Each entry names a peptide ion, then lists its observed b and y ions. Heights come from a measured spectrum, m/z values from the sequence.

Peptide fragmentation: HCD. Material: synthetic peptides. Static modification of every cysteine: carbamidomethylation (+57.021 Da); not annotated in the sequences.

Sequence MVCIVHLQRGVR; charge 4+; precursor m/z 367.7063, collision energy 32
- 175.119=0.21 "y1+"
- 231.116=0.02 "b2+"
- 289.175=0.11 "y7+++"
- 308.188=0.07 "y5++"
- 322.198=0.04 "y8+++"
- 331.209=0.06 "y3+"
- 364.730=0.27 "y6++"
- 391.147=0.02 "b3+"
- 413.236=0.06 "y10+++"
- 433.259=0.64 "y7++"
- 482.794=1.00 "y8++"
- 487.310=0.01 "y4+"
- 539.336=0.53 "y9++"
- 615.369=0.03 "y5+"
- 619.351=0.53 "y10++"
- 728.453=0.03 "y6+"
- 865.511=0.02 "y7+"

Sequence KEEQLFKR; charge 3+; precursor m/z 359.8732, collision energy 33
- 175.119=1.00 "y1+"
- 225.645=0.06 "y3++"
- 303.214=0.61 "y2+"
- 346.216=0.02 "y5++"
- 450.282=0.82 "y3+"
- 475.259=0.04 "y7++"
- 515.246=0.03 "b4+"
- 563.366=0.33 "y4+"
- 691.425=0.15 "y5+"
- 820.468=0.03 "y6+"

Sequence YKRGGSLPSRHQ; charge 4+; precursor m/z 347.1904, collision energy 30
- 147.076=0.40 "y1+"
- 224.637=0.02 "b3++"
- 264.138=0.01 "y4++"
- 281.658=0.02 "b5++"
- 284.135=0.15 "y2+"
- 292.166=0.02 "b2+"
- 312.664=0.78 "y5++"
- 325.174=0.16 "b6++"
- 365.532=0.08 "y10+++"
- 369.206=0.04 "y6++"
- 381.716=0.23 "b7++"
- 408.230=0.28 "y11+++"
- 413.895=0.08 "b11+++"
- 430.243=0.02 "b8++"
- 440.236=0.11 "y3+"
- 448.267=0.02 "b3+"
- 473.759=0.01 "b9++"
- 527.268=0.53 "y4+"
- 551.809=0.20 "b10++"
- 562.310=0.05 "b5+"
- 624.321=1.00 "y5+"
- 649.342=0.09 "b6+"
- 762.426=0.09 "b7+"

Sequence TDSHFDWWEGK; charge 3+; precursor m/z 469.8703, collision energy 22
- 147.113=0.04 "y1+"
- 204.134=0.19 "y2+"
- 217.082=0.18 "b2+"
- 221.090=0.01 "b4++"
- 260.132=0.06 "y4++"
- 333.177=0.15 "y3+"
- 352.138=0.10 "b6++"
- 441.173=0.04 "b4+"
- 445.177=0.06 "b7++"
- 484.219=0.04 "y7++"
- 519.256=0.26 "y4+"
- 538.217=0.04 "b8++"
- 552.749=0.10 "y8++"
- 596.265=0.82 "y9++"
- 602.738=0.02 "b9++"
- 653.778=1.00 "y10++"
- 703.268=0.10 "b6+"
- 705.336=0.11 "y5+"
- 820.362=0.07 "y6+"
- 889.348=0.09 "b7+"
- 967.431=0.09 "y7+"
- 1075.427=0.03 "b8+"

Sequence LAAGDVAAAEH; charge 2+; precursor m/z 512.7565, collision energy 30
- 156.077=0.19 "y1+"
- 185.128=0.89 "b2+"
- 256.166=0.12 "b3+"
- 285.119=0.12 "y2+"
- 313.187=0.04 "b4+"
- 356.156=0.20 "y3+"
- 420.696=0.04 "y9++"
- 427.194=0.23 "y4+"
- 498.231=0.40 "y5+"
- 597.299=0.22 "y6+"
- 712.326=0.11 "y7+"
- 769.348=0.49 "y8+"
- 840.385=1.00 "y9+"